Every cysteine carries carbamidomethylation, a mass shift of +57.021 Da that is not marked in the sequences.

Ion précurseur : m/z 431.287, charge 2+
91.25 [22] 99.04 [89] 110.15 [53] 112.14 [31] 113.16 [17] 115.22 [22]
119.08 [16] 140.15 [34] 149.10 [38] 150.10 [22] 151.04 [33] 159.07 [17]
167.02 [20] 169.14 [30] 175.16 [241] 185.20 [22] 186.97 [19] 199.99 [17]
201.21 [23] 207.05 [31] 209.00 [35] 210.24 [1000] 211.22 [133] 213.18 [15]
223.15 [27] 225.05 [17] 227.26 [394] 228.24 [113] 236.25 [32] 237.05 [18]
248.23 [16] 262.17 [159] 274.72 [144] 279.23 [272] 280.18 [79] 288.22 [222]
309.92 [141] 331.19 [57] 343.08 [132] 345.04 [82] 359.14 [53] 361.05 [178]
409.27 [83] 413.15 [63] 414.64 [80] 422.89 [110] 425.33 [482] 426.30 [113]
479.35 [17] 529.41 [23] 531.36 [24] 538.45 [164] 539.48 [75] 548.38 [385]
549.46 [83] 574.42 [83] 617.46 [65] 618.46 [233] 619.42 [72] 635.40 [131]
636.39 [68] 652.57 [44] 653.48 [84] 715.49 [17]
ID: LIIPHLR - moderate
Measured neutral mass: 860.559 Da
Fragment annotation: 175.16 [y1]; 288.22 [y2]; 425.33 [y3]; 635.40 [y5]; 227.26 [b2]; 574.42 [b5]; 617.46 [y5-H2O]; 618.46 [y5-NH3]; 110.15 [imm H]; 426.30 [y3 M+1]; 619.42 [y5-NH3 M+1]; 636.39 [y5 M+1]

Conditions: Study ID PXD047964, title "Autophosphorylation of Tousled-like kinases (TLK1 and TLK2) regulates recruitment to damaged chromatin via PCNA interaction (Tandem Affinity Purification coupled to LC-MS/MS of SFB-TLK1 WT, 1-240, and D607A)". Source organism: Homo sapiens. Recorded for this sample: strain: HEK293T; material: cells; treatment: tandem affinity purification with SFB-TLK1 bait; extract: streptavidin and S-protein affinity purified complexes. Proteins were cut into peptides with trypsin. Instrument | Orbitrap Fusion Lumos. The fragment scans are low resolution (about ±0.5 m/z).